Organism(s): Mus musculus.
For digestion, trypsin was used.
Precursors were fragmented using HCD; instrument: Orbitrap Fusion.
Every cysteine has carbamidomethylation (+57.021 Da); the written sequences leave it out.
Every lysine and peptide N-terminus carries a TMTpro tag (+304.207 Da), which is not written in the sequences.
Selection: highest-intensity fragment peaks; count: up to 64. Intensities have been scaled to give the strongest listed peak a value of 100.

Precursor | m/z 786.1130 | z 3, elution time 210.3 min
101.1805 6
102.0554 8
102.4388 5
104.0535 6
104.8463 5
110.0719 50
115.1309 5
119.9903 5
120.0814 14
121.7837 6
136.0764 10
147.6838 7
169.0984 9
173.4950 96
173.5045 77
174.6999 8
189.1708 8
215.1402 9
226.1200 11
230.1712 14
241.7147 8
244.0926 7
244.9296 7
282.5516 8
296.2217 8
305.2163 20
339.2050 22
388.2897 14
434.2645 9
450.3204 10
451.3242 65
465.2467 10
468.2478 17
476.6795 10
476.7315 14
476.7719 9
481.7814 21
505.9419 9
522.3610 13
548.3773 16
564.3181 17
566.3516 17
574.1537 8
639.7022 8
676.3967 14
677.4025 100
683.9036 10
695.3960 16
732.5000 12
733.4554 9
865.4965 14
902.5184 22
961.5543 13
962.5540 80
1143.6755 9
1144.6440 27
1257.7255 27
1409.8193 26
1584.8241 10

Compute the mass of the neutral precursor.
2355.317 Da [(m/z − 1.00728) × 3].

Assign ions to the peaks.
102.0554 (imm(E)), 110.0719 (imm(H)), 226.1200 (int(PQ)), 305.2163 (intact tag), 339.2050 (int(LPQ)), 451.3242 (y1), 465.2467 (b1), 468.2478 (int(PQLE)), 481.7814 (y6^2), 564.3181 (b2), 566.3516 (y2), 677.4025 (b3), 695.3960 (y3), 865.4965 (y5), 902.5184 (b5), 962.5540 (y6), 1144.6440 (b7), 1257.7255 (b8)

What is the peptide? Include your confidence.
CVLPQLELHPGLEDK
Posterior probability: 99%

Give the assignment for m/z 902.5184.
The m/z 902.5184 peak is b5, meaning the first 5 residues (CVLPQ), charge 1+.

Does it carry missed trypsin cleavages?
No.

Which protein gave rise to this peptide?
E3 ubiquitin-protein ligase TRIM56 (Trim56, Q80VI1), residues 347 to 361.

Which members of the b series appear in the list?
b1, b2, b3, b5, b7 and b8.